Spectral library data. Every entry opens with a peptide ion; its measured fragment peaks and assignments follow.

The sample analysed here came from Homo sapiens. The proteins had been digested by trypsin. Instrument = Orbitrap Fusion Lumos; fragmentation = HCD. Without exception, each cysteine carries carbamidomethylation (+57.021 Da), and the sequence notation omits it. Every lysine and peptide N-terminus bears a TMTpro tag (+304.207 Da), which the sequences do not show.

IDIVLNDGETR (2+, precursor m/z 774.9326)
178.406;10000
462.231;5477 y4
1392.734;4753
1387.719;4595
1016.537;3277 y9
178.413;3145
276.166;2792 y2
533.326;2453 b2
1391.732;1918
1131.563;1797 y10
305.214;1503 cleaved tag
745.479;1437 b4
646.410;1421 b3
508.342;1386
451.320;1329
1386.721;1312
452.283;1294
230.170;1268
418.299;1236 b1
896.994;1223
1087.632;1213 b7
616.363;1149
420.241;1135
323.225;1046
110.071;1017
1370.695;1015
175.119;998 y1
666.880;935
858.563;926 b5
694.421;917
1097.588;895
568.389;795
881.477;739
548.374;700
567.887;682
390.304;681 a1
1375.708;653
1319.691;645
404.283;644
1374.708;632
233.180;608
136.076;535
903.455;507 y8
652.883;506
617.348;504
424.289;487
1316.680;484
1273.701;482 b9
1244.647;470
388.288;460
1176.626;458
766.420;457 precursor-NH3 2+
658.386;435
1393.859;429
1415.721;416
896.495;409
259.140;406 y2-NH3
178.416;404
605.323;401
979.650;385
667.025;380
1146.705;374
866.504;370
765.460;362
Chance of being right: 99%

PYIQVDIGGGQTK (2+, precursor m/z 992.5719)
178.411;10000
1826.008;8819
1021.572;8044
1831.022;7782
852.494;6820
565.331;6644 b2
679.418;5954
1830.018;5906
678.415;5890 b3
807.477;5836
851.490;5294 y6
965.577;5019
178.404;4802
305.214;4768 cleaved tag
1081.607;4703
451.320;4340 y1
1308.735;4260
1080.604;4206
1825.011;4035
806.473;3797 b4
230.170;3715
1020.568;3645 b6
552.368;3605 y2
1135.659;3303
906.545;3239
1180.676;3239
964.574;3121 y7
1179.672;2980
1134.656;2900
537.336;2727 a2
1307.731;2710
651.423;2642
985.069;2543
1156.560;2402
1291.711;2238
944.971;2195
1421.819;2187
1079.601;2147 y8
650.420;2104 a3
905.541;2010 b5
1682.938;2006
794.469;1794 y5
1757.981;1680
1808.988;1680
738.451;1611
1290.713;1606
1306.726;1574 y10
233.180;1490
1814.006;1474
733.380;1466
1434.781;1334
1178.669;1255 y9
1191.673;1199
737.448;1197 y4
1754.969;1155
1420.816;1133
1536.834;1104
953.975;1087
110.452;1000
388.288;990
1155.557;981
1681.936;936
1756.975;833
1807.993;812
Chance of being right: 99%